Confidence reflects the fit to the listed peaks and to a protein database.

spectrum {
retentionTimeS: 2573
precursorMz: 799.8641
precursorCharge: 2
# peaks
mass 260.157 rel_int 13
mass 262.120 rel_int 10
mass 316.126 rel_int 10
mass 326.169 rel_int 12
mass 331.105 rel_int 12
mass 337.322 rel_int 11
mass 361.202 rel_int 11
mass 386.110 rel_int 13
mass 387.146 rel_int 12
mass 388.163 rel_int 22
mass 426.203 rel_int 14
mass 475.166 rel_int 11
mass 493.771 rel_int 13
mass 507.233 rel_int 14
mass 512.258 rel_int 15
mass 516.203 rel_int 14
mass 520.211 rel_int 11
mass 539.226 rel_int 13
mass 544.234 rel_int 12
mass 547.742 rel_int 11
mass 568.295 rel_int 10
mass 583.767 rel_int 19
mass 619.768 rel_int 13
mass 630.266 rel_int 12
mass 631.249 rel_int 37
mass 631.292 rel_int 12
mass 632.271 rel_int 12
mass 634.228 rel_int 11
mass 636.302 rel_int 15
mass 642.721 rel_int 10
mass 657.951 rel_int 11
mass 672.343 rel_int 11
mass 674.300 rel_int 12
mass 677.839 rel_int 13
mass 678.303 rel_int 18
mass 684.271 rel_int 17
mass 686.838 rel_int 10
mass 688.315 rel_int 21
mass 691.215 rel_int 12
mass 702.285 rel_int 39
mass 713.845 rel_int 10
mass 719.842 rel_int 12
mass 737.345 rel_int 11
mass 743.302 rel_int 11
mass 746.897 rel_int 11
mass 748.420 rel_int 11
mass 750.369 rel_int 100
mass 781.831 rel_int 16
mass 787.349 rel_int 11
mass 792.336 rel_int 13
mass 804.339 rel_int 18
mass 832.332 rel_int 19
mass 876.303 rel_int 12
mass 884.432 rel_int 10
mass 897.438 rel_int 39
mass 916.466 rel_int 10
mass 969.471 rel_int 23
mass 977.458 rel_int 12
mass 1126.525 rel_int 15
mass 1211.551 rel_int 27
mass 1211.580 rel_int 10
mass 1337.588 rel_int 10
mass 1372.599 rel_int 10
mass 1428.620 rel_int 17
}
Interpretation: [+57.0215]-LGC[+57.0215]QDAFPEVYDK
Confidence: very likely, 90%
Molecular formula: C70H103N17O24S
Mass error: +3.4 ppm
Share of listed intensity explained: 34%
Bond coverage: 6 of 12
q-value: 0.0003
From protein: Delta(24)-sterol reductase (DHCR24, Q15392)
Species: Homo sapiens
Order not fixed by the main ion series: G2-C3, Q4-D5, P8-Y11, D12-K13
Fragment assignments: y6 (750.369), y7 (897.438), y10 (1211.551), y12 (1428.620), b3 (388.163), b5 (631.249), b6 (702.285), b11 (1337.588), b6-18 (684.271), b7-17 (832.332), internal PEV (326.169)

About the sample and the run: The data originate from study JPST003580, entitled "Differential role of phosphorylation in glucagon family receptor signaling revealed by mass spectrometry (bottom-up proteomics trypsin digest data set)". The sample was prepared from Homo sapiens. Recorded for this sample: strain: FreeStyle 293-F; material: cells; treatment: vehicle (DMSO); time: 10 min. Protease: trypsin.